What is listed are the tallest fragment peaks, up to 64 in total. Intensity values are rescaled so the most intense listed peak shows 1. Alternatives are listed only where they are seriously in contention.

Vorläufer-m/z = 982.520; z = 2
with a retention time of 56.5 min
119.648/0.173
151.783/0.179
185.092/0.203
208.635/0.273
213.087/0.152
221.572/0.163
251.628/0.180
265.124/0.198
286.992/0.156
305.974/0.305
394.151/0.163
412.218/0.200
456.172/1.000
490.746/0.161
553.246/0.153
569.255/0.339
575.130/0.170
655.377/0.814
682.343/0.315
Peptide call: [Delta:H(2)C(2)]-DAGEGLLAVQITDPEGKPK, 0.40
Fragment assignments: 456.172: b5, 655.377: y6, 569.255: b6, 682.343: b7, 185.092: a2, 412.218: internal PEGK, 213.087: b2

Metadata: Sampled organism(s): Homo sapiens. Sample conditions: run type: fraction series; material: kidney cortex biopsy, pooled; fraction: gel slice 04. The proteins were cleaved with trypsin. Tandem mass spectra were obtained on Q Exactive HF.